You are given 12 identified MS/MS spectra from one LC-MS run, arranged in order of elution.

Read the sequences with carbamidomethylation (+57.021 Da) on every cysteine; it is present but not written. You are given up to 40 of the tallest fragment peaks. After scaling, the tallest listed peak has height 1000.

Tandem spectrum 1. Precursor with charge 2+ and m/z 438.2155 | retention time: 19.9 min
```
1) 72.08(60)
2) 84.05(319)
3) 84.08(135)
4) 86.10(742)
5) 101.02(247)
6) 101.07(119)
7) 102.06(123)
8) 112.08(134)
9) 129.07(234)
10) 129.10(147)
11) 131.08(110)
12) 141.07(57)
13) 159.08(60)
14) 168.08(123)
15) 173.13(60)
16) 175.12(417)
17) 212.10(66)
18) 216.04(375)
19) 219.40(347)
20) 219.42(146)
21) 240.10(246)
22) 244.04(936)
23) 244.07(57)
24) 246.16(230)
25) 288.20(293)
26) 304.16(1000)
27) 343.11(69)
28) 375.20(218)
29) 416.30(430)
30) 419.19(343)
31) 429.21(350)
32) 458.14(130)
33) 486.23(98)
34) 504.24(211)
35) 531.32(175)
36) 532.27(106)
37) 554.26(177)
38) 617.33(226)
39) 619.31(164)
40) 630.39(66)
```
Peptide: QGASLDER
Conf.: 0.99
Modifications: none | Order not shown by the fragments: Q1-A3, S4-L5
Peak assignments: Imm-E-H2O = 84.05; Imm-L/I = 86.10; a1 = 101.07; Imm-E = 102.06; b2-H2O = 168.08; y1 = 175.12; b3-NH3 = 240.10; y2 = 304.16; y3 = 419.19; precursor-H2O²⁺ = 429.21; b6-H2O = 554.26; y5 = 619.31

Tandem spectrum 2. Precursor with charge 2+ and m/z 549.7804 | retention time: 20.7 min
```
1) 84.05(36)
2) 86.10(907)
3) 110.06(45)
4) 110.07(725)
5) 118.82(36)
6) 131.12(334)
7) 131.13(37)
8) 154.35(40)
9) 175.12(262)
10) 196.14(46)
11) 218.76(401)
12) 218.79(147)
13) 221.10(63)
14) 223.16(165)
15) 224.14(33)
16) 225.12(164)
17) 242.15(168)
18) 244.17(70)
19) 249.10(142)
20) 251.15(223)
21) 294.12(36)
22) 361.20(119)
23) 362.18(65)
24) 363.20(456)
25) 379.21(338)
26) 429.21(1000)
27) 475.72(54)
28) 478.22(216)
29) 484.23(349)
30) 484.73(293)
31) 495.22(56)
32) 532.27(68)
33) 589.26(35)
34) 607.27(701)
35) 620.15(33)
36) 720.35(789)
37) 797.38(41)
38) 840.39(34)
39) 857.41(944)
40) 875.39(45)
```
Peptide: IQHLEDTSR
Conf.: 0.99
Modifications: none | Order not shown by the fragments: I1-Q2, T7-S8
Peak assignments: Imm-E-H2O = 84.05; Imm-L/I = 86.10; Imm-H = 110.07; y1 = 175.12; HL-CO internal = 223.16; b2-H2O = 224.14; b2-NH3 = 225.12; b2 = 242.15; HL internal = 251.15; b3-H2O = 361.20; b3-NH3 = 362.18; y3 = 363.20; b3 = 379.21; y7²⁺ = 429.21; y4 = 478.22; y8-H2O²⁺ = 484.23; y8-NH3²⁺ = 484.73; HLED internal = 495.22; y5-H2O = 589.26; y5 = 607.27; y6 = 720.35; y7-NH3 = 840.39; y7 = 857.41

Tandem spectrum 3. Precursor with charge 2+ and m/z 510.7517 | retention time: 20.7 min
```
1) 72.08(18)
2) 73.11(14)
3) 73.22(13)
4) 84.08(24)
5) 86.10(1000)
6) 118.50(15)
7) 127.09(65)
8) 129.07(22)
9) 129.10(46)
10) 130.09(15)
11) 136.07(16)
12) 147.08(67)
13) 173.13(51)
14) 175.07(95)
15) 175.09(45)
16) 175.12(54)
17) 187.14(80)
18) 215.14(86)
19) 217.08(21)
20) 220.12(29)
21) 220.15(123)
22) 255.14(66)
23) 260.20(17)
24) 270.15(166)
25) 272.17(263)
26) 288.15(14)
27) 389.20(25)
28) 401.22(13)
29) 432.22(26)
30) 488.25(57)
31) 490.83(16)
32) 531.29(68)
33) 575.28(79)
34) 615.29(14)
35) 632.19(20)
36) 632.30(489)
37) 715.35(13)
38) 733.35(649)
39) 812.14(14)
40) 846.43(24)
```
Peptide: SSITGSSEPR
Conf.: 0.99
Modifications: none | Order not shown by the fragments: none
Peak assignments: Imm-L/I = 86.10; a2 = 147.08; b2 = 175.07; y1 = 175.12; IT-CO internal = 187.14; IT internal = 215.14; SE internal = 217.08; y2-NH3 = 255.14; b3-H2O = 270.15; y2 = 272.17; b3 = 288.15; b4 = 389.20; y3 = 401.22; y4 = 488.25; y5 = 575.28; y6 = 632.30; y7 = 733.35; y8 = 846.43

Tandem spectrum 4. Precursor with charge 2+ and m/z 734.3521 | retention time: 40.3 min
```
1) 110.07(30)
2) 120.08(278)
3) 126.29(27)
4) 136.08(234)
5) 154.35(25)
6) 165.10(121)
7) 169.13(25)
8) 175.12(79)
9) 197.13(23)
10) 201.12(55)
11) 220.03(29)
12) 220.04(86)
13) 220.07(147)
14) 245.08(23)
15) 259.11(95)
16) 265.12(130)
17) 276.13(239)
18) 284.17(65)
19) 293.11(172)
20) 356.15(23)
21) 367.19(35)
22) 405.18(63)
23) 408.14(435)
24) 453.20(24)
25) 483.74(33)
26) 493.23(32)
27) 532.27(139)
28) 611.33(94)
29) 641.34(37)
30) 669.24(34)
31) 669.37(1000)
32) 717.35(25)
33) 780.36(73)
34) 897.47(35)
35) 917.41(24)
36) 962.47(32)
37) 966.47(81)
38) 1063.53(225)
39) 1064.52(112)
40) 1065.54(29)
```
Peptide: FQEPPEEPMVHK
Conf.: 0.90
Modifications: none | Order not shown by the fragments: F1-Q2, P5-E7, P8-V10, H11-K12
Peak assignments: Imm-H = 110.07; Imm-F = 120.08; b2-NH3 = 259.11; b2 = 276.13; y2 = 284.17; PEE internal = 356.15; b3 = 405.18; EPPE internal = 453.20; y8²⁺ = 483.74; y9²⁺ = 532.27; y5 = 611.33; y8 = 966.47; y9 = 1063.53

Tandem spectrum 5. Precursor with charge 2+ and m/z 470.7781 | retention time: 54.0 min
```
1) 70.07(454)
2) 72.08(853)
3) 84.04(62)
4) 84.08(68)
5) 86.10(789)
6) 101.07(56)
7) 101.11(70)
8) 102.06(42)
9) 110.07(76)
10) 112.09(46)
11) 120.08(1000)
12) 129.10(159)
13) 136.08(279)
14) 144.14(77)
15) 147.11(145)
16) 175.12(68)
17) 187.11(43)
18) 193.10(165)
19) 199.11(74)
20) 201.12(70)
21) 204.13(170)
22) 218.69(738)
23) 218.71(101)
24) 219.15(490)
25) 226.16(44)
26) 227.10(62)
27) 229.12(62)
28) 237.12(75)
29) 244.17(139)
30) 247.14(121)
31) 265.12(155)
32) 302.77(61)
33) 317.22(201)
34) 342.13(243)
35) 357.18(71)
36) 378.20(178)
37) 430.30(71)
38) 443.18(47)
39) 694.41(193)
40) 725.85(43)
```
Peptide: VFTYLLGK
Conf.: 0.95
Modifications: none | Order not shown by the fragments: V1-F2, T3-Y4
Peak assignments: Imm-V = 72.08; Imm-K-NH3 = 84.08; Imm-L/I = 86.10; Imm-K = 101.11; Imm-F = 120.08; y1-H2O = 129.10; Imm-Y = 136.08; y1 = 147.11; y2-NH3 = 187.11; y2 = 204.13; a2 = 219.15; TY-CO internal = 237.12; b2 = 247.14; TY internal = 265.12; y3 = 317.22; TYL internal = 378.20; y4 = 430.30; y6 = 694.41

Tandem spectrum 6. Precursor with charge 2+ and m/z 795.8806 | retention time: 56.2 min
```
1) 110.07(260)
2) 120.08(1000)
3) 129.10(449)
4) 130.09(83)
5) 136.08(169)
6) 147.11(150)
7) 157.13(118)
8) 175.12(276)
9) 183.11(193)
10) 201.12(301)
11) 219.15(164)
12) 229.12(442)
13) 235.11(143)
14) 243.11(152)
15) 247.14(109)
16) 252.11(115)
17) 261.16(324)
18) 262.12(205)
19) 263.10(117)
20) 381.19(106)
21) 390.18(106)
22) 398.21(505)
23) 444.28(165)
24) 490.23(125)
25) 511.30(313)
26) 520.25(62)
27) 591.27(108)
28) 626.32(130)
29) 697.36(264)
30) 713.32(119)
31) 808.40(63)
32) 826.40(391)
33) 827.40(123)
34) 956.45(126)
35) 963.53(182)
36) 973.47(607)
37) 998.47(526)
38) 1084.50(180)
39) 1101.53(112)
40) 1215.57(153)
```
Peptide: IDFNQFEADIHNK
Conf.: 0.99
Modifications: none | Order not shown by the fragments: I1-D2
Peak assignments: Imm-H = 110.07; Imm-F = 120.08; y1-H2O = 129.10; y1-NH3 = 130.09; y1 = 147.11; a2 = 201.12; b2 = 229.12; NQ internal = 243.11; HN internal = 252.11; y2 = 261.16; FN internal = 262.12; DF internal = 263.10; y3-NH3 = 381.19; FNQ internal = 390.18; y3 = 398.21; b4 = 490.23; y4 = 511.30; y5 = 626.32; y6 = 697.36; y7-H2O = 808.40; y7 = 826.40; y8-NH3 = 956.45; y8 = 973.47; y9-NH3 = 1084.50; y9 = 1101.53; y10 = 1215.57

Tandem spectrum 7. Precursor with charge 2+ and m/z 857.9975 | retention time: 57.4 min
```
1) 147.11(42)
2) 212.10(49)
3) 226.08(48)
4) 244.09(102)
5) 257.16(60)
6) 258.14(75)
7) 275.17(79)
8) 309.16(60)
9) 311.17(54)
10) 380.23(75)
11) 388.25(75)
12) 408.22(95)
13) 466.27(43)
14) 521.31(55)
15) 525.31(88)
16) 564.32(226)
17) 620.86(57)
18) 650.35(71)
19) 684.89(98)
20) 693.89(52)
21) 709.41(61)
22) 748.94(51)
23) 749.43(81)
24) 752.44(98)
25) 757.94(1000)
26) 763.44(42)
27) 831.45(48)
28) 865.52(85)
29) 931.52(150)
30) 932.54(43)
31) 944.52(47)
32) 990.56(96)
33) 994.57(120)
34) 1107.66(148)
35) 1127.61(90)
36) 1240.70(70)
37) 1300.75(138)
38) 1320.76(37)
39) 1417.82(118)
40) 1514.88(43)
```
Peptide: VTPPNVIELGGIHIQK
Conf.: 0.99
Modifications: none | Order not shown by the fragments: V1-T2, N5-V6, G10-I12
Peak assignments: y1 = 147.11; PN internal = 212.10; y2-H2O = 257.16; y2-NH3 = 258.14; y2 = 275.17; PPN internal = 309.16; PNV internal = 311.17; y3 = 388.25; PPNV internal = 408.22; PPNVI internal = 521.31; y4 = 525.31; PPNVIE internal = 650.35; y13²⁺ = 709.41; y14-H2O²⁺ = 748.94; y14-NH3²⁺ = 749.43; y7 = 752.44; y14²⁺ = 757.94; y8 = 865.52; y9 = 994.57; y10 = 1107.66; y12 = 1320.76; y13 = 1417.82; y14 = 1514.88

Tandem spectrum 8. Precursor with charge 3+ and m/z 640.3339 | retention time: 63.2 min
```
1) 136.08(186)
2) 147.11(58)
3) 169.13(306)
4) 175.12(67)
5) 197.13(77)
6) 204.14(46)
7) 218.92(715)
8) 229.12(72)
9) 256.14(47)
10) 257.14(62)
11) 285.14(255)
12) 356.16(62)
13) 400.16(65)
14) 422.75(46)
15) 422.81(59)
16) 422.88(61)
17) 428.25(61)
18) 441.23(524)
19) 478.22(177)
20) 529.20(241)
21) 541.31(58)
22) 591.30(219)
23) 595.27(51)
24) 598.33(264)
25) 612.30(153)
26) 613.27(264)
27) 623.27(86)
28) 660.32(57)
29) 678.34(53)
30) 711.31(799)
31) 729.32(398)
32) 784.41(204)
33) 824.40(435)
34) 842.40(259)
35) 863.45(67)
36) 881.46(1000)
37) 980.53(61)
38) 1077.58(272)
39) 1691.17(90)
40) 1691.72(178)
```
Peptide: HFDEISIPVPWGHISGK
Conf.: 0.99
Modifications: none | Order not shown by the fragments: H1-F2, I5-S6, H13-S15
Peak assignments: y1 = 147.11; PV-CO internal = 169.13; PV internal = 197.13; y2 = 204.14; a2 = 257.14; b2 = 285.14; b6-H2O²⁺ = 356.16; b3 = 400.16; y8²⁺ = 441.23; PWGH internal = 478.22; b4 = 529.20; y5 = 541.31; PWGHI internal = 591.30; y6 = 598.33; PWGHIS internal = 678.34; b6-H2O = 711.31; b6 = 729.32; y7 = 784.41; b7-H2O = 824.40; b7 = 842.40; y8-H2O = 863.45; y8 = 881.46; y9 = 980.53; y10 = 1077.58

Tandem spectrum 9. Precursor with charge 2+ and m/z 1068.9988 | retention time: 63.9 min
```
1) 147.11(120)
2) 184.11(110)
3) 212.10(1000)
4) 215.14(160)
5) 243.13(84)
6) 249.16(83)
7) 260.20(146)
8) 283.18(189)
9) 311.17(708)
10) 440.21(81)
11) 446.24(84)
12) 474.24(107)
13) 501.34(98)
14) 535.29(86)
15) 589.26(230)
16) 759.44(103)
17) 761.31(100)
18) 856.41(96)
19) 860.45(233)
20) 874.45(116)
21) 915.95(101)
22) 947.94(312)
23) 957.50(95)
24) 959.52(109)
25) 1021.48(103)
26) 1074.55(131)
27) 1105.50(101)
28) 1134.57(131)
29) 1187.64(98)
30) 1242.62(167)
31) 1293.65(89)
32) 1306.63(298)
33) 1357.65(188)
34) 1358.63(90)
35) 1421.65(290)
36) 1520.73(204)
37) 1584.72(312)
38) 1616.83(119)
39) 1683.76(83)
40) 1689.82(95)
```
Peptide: EIPNVYDGDLM[Oxidation]DEEQILK
Conf.: 0.90
Modifications: oxidation on M11 | Order not shown by the fragments: E1-I2, P3-N4, G8-D9, Q15-I16
Peak assignments: y1 = 147.11; a2 = 215.14; b2 = 243.13; y2 = 260.20; PNV internal = 311.17; PNVY internal = 474.24; y4 = 501.34; b5-H2O = 535.29; PNVYD internal = 589.26; y6 = 759.44; y7 = 874.45; y16-CH4SO²⁺ = 915.95; y16²⁺ = 947.94; y8 = 1021.48; y9 = 1134.57; y11-CH4SO = 1242.62; y11 = 1306.63; y12-CH4SO = 1357.65; y12 = 1421.65; y13 = 1584.72; y14 = 1683.76
Looks chimeric with: LYGGEPANFLDVGGGATAEAVK [z=2] - y10 = 860.45; y11 = 959.52; y12 = 1074.55; y17 = 1616.83

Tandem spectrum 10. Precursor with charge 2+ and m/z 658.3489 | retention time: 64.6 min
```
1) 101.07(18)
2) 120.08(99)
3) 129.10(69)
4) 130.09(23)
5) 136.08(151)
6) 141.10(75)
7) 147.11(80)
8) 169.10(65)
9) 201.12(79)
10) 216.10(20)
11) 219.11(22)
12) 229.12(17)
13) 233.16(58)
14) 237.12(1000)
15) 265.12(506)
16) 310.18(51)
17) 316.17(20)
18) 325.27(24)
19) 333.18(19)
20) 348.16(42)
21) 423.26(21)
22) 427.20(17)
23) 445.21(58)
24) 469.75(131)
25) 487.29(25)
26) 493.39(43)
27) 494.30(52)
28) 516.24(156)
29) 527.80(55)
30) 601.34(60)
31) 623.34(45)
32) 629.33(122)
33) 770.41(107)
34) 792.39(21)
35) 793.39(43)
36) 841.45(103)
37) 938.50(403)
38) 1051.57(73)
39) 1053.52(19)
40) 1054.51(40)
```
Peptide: TYLPAFEALYK
Conf.: 0.99
Modifications: none | Order not shown by the fragments: T1-Y2
Peak assignments: Imm-F = 120.08; y1-H2O = 129.10; y1-NH3 = 130.09; Imm-Y = 136.08; PA-CO internal = 141.10; y1 = 147.11; PA internal = 169.10; AF internal = 219.11; a2 = 237.12; b2 = 265.12; y2 = 310.18; PAF internal = 316.17; AFE internal = 348.16; y3 = 423.26; PAFE internal = 445.21; y8²⁺ = 469.75; y4 = 494.30; PAFEA internal = 516.24; y5 = 623.34; PAFEAL internal = 629.33; y6 = 770.41; y7 = 841.45; y8 = 938.50; y9 = 1051.57

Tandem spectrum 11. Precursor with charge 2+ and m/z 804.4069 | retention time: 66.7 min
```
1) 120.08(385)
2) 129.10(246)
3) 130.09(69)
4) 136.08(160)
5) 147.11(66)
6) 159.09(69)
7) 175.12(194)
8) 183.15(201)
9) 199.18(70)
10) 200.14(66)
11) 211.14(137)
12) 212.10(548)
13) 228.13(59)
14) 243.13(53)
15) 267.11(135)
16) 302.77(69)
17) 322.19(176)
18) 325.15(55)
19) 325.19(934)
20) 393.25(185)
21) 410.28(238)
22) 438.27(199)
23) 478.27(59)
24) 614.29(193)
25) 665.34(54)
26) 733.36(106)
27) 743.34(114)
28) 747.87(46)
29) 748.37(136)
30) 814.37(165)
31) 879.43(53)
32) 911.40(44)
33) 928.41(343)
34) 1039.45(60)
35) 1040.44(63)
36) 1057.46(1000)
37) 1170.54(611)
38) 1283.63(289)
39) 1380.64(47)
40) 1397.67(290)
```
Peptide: IPNLIENAEYEFR
Conf.: 0.99
Modifications: none | Order not shown by the fragments: Y10-E11
Peak assignments: Imm-F = 120.08; Imm-Y = 136.08; y1 = 175.12; a2 = 183.15; NL-CO internal = 200.14; b2 = 211.14; PN internal = 212.10; NL internal = 228.13; IE internal = 243.13; y2 = 322.19; b3 = 325.19; a4 = 410.28; b4 = 438.27; y4 = 614.29; y5 = 743.34; y12²⁺ = 747.87; y6 = 814.37; y7-NH3 = 911.40; y7 = 928.41; y8-H2O = 1039.45; y8-NH3 = 1040.44; y8 = 1057.46; y9 = 1170.54; y10 = 1283.63; y11-NH3 = 1380.64; y11 = 1397.67

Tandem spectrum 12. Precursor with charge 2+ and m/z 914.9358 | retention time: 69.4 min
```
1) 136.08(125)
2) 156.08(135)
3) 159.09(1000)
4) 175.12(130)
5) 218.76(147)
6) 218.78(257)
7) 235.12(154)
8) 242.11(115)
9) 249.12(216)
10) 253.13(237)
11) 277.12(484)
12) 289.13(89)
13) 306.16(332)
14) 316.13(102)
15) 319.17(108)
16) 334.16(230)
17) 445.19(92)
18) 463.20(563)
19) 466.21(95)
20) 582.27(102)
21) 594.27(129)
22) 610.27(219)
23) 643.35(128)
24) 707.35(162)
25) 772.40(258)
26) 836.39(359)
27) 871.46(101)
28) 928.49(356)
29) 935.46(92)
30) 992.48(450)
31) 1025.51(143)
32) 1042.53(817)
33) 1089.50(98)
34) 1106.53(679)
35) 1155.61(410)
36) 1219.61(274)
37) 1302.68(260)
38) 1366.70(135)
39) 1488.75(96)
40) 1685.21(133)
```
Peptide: FEWFINGVELQM[Oxidation]GSR
Conf.: 0.99
Modifications: oxidation on M12 | Order not shown by the fragments: F1-E2, G13-S14
Peak assignments: Imm-W = 159.09; y1 = 175.12; a2 = 249.12; b2 = 277.12; WF-CO internal = 306.16; EW internal = 316.13; y3 = 319.17; WF internal = 334.16; b3-H2O = 445.19; b3 = 463.20; y4 = 466.21; a4 = 582.27; y5 = 594.27; b4 = 610.27; y6-CH4SO = 643.35; y6 = 707.35; y7-CH4SO = 772.40; y7 = 836.39; y8-CH4SO = 871.46; y9-CH4SO = 928.49; y8 = 935.46; y9 = 992.48; y10-CH4SO = 1042.53; y10-NH3 = 1089.50; y10 = 1106.53; y11-CH4SO = 1155.61; y11 = 1219.61; y12-CH4SO = 1302.68

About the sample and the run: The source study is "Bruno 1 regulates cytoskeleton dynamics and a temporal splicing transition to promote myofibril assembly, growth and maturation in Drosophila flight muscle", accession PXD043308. Sample organism: Drosophila melanogaster. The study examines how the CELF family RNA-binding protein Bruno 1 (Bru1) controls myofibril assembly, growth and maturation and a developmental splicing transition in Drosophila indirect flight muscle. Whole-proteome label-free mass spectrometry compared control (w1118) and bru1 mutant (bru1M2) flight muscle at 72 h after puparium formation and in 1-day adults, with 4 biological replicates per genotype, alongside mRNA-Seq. Sample details: material: flight muscle. Cleaved with trypsin. For these measurements the instrument was Q Exactive HF and fragmentation was done by HCD.